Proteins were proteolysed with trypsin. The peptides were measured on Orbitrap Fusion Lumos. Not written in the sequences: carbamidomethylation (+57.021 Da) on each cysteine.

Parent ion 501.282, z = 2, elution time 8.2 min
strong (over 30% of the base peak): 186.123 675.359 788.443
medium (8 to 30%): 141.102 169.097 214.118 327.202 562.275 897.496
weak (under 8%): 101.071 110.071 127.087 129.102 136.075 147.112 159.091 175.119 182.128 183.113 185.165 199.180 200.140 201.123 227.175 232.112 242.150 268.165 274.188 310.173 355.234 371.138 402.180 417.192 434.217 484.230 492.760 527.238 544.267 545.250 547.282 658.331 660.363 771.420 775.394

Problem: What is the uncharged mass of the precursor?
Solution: Neutral mass: 1000.549 Da; formula: (m/z − 1.00728) × 2.

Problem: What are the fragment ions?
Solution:
- y1, 175.119
- y2, 274.188
- y3, 434.217
- y4, 562.275
- y5, 675.359
- y6, 788.443
- b2, 214.118
- b3, 327.202
- y3-NH3, 417.192
- y4-H2O, 544.267
- y4-NH3, 545.250
- y5-NH3, 658.331
- y6-NH3, 771.420
- b3-NH3, 310.173
- a2, 186.123
- int. IL-CO, 199.180
- int. IL, 227.175
- int. LQ, 242.150
- int. ILQ, 355.234
- int. LQC, 402.180
- imm Q, 101.071

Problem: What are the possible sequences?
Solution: {"NVILQCVR": "99%"}

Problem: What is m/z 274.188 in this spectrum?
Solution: That peak, m/z 274.188, is y2: the last 2 residues (VR), charge 1+.

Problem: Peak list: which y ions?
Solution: y1, y2, y3, y4, y5 and y6.

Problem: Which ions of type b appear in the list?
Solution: b2 and b3.

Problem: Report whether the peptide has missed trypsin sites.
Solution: The peptide contains none.